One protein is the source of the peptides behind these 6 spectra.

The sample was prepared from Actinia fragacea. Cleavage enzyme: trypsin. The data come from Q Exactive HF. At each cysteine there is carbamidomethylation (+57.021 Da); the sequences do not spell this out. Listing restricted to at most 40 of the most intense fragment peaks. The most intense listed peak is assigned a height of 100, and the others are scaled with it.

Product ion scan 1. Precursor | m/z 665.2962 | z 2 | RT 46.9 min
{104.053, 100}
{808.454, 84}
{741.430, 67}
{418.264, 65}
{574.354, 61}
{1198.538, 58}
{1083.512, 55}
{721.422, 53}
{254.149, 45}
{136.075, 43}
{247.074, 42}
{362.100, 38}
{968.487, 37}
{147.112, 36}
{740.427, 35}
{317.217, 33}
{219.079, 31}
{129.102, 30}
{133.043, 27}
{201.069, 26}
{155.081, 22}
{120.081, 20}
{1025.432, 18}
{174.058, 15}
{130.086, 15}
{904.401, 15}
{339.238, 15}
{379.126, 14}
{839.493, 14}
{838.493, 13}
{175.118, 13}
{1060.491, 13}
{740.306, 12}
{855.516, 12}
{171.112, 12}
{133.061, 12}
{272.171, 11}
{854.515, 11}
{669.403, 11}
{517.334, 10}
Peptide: MDDCSFGVTGLK
Posterior probability: 99%
Peak annotations:
  104.053 imm. M
  808.454 y8
  418.264 y4
  574.354 y6
  1198.538 y11
  1083.512 y10
  721.422 y7
  247.074 b2
  362.100 b3
  968.487 y9
  147.112 y1
  317.217 y3
  219.079 a2
  129.102 y1-18
  133.043 imm. C(cam)
  120.081 imm. F
  130.086 y1-17
  171.112 GL internal
  517.334 y5

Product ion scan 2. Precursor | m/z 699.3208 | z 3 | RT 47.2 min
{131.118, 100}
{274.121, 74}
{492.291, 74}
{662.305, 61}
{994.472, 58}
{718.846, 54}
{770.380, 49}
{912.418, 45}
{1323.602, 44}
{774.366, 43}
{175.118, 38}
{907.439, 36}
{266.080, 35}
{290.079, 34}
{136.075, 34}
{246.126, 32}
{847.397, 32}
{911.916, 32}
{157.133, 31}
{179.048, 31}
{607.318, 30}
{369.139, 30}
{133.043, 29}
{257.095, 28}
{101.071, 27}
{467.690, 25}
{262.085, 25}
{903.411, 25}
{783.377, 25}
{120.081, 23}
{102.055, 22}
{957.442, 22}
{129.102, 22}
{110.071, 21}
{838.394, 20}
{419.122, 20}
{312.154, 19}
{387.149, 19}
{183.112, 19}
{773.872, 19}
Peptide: LCEEQLSNQSHYDFGLR
Posterior probability: 99%
Peak annotations:
  274.121 b2
  492.291 y4
  662.305 y11^2+
  994.472 y8
  718.846 y12^2+
  770.380 y6
  912.418 y15^2+ 13C
  1323.602 y11
  774.366 y13-17^2+
  175.118 y1
  907.439 y7
  290.079 CE internal
  136.075 imm. Y
  246.126 a2
  847.397 y14^2+
  911.916 y15^2+
  607.318 y5
  369.139 EEQ-18 internal
  133.043 imm. C(cam)
  101.071 imm. Q
  262.085 CE-28 internal
  903.411 y15-17^2+
  120.081 imm. F
  102.055 imm. E
  110.071 imm. H
  838.394 y14-18^2+
  419.122 CEE internal
  387.149 EEQ internal
  773.872 y13-18^2+

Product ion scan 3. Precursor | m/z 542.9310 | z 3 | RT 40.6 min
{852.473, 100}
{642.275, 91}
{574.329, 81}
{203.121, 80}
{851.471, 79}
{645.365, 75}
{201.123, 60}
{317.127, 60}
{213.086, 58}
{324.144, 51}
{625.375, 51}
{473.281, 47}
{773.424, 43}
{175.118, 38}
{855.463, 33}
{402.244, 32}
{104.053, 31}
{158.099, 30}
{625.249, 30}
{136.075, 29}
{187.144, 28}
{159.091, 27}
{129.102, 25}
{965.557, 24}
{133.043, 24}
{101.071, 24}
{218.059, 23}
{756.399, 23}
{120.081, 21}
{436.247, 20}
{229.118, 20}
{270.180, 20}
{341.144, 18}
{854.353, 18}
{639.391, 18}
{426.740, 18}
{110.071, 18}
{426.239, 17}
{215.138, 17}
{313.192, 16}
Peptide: WHGFNPDQATALNR
Posterior probability: 99%
Peak annotations:
  642.275 b5
  574.329 y5
  645.365 y6
  324.144 b2
  473.281 y4
  773.424 y7
  175.118 y1
  402.244 y3
  625.249 b5-17
  159.091 imm. W
  101.071 imm. Q
  756.399 y7-17
  120.081 imm. F
  341.144 PDQ internal
  854.353 b7
  110.071 imm. H

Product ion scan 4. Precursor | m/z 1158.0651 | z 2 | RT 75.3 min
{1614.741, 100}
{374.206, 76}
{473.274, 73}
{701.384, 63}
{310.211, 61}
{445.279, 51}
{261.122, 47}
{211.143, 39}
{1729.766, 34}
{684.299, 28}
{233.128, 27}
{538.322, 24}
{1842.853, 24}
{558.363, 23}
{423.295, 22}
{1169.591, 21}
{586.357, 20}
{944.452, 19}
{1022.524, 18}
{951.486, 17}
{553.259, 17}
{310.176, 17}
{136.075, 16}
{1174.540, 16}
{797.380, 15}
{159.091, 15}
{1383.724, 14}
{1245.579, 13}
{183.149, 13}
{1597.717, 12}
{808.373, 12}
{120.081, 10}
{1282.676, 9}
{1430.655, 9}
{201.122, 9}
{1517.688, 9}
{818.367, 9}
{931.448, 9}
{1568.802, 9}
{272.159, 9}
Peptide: YPLVIDPSGQATEFIMNEYK
Posterior probability: 99%
Peak annotations:
  1614.741 y14
  374.206 b3
  473.274 b4
  701.384 b6
  310.211 PLV internal
  445.279 a4
  261.122 b2
  211.143 PL internal
  1729.766 y15
  684.299 y5
  233.128 a2
  538.322 PLVID internal
  1842.853 y16
  558.363 a5
  423.295 PLVI internal
  586.357 b5
  944.452 y7
  553.259 y4
  310.176 y2
  136.075 imm. Y
  1174.540 y9
  797.380 y6
  1245.579 y10
  183.149 PL-28 internal
  1597.717 y14-17
  120.081 imm. F
  1430.655 y12
  1517.688 y13

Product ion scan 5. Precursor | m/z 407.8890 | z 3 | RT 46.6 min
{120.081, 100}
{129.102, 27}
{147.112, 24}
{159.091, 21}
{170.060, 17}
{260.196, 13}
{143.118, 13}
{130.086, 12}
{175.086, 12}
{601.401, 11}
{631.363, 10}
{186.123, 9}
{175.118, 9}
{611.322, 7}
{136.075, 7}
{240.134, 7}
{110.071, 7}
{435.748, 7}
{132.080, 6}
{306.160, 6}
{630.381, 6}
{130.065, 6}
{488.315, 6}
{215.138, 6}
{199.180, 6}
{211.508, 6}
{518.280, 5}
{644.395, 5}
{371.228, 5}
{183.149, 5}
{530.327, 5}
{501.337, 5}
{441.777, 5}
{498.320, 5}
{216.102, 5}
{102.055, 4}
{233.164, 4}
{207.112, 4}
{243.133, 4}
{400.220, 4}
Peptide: FWEKIEELK
Posterior probability: 99%
Peak annotations:
  120.081 imm. F
  129.102 y1-18
  147.112 y1
  159.091 imm. W
  260.196 y2
  130.086 y1-17
  631.363 y5
  435.748 y7-18^2+
  306.160 a2
  215.138 IE-28 internal
  518.280 y4
  371.228 y3-18
  102.055 imm. E
  243.133 IE internal

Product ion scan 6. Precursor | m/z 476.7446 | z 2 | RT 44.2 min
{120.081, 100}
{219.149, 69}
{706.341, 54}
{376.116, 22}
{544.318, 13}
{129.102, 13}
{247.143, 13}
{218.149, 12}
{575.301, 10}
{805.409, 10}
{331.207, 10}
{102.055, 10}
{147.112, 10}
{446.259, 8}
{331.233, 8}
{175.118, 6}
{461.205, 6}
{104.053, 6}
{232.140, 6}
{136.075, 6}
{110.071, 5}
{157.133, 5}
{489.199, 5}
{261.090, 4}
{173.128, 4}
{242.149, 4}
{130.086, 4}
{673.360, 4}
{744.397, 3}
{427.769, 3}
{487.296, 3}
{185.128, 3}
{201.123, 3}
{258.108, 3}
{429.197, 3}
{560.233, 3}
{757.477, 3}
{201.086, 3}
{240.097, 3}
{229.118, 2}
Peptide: FVMEDLAK
Posterior probability: 99%
Peak annotations:
  120.081 imm. F
  219.149 a2
  706.341 y6
  376.116 MED internal
  129.102 y1-18
  247.143 b2
  218.149 y2
  575.301 y5
  805.409 y7
  102.055 imm. E
  147.112 y1
  446.259 y4
  331.233 y3
  104.053 imm. M
  157.133 LA-28 internal
  489.199 MEDL internal
  261.090 ME internal
  130.086 y1-17
  185.128 LA internal
  201.123 y2-17
  429.197 EDLA internal
  229.118 DL internal

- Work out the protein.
  Dynein heavy chain, cytoplasmic (LOC116299720, A0A6P8I8B9, Actinia tenebrosa).